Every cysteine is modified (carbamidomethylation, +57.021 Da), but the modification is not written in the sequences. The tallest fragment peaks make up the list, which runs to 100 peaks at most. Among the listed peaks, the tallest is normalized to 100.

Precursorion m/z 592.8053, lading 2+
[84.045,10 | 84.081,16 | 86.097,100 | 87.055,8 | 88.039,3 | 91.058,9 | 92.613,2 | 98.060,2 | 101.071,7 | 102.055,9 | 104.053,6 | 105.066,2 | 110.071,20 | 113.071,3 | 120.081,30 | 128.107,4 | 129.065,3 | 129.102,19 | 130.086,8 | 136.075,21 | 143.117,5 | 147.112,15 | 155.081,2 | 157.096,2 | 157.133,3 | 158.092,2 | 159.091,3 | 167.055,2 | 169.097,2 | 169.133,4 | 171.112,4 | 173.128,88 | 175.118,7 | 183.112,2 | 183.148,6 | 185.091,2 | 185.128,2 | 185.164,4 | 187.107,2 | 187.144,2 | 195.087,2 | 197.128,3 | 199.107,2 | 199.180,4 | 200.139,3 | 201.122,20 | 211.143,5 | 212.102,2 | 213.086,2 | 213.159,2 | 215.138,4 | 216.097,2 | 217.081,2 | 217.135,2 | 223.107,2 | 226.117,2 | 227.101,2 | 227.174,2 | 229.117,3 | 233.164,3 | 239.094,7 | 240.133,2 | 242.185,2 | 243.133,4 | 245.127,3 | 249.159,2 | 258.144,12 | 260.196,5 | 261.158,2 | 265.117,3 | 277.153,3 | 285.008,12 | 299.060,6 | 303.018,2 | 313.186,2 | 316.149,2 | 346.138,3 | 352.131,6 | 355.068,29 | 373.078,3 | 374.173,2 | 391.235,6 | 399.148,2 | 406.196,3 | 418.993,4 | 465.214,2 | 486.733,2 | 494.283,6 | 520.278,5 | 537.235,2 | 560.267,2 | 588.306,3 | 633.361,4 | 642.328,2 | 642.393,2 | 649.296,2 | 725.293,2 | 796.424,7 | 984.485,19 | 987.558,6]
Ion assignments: 84.045: imm E-H2O; 84.081: imm K-NH3; 86.097: imm L/I; 102.055: imm E; 104.053: imm M; 129.102: y1-H2O; 130.086: y1-NH3; 136.075: imm Y; 143.117: IG-CO internal; 147.112: y1; 171.112: IG internal; 173.128: a2; 183.112: b2-H2O; 201.122: b2; 215.138: LE-CO internal; 240.133: b3-H2O; 242.185: y2-H2O; 243.133: LE internal; 249.159: YL-CO internal; 258.144: b3; 260.196: y2; 277.153: YL internal; 352.131: GMY internal; 374.173: LEM internal; 391.235: y3; 406.196: YLE internal; 465.214: IGMY internal; 520.278: y4; 537.235: MYLE internal; 633.361: y5; 796.424: y6; 984.485: y8
Ranking:
* SIGMYLEMLK | 0.99
Mods: none
Formula: C53H89N11O15S2
Matched intensity: 59%
Bonds covered: 8 of 9
Protein: Enoyl-CoA delta isomerase 1, mitochondrial (ECI1, A0A671XLA6)
Protein's organism: Sparus aurata
Neutral mass: 1183.596 Da

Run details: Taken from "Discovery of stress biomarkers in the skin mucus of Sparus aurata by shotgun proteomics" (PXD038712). The sample was taken from Sparus aurata. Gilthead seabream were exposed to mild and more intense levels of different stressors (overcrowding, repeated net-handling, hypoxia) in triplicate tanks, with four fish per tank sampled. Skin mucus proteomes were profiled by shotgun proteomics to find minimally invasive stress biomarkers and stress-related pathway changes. Cleaved with trypsin. Instrument of acquisition: Q Exactive.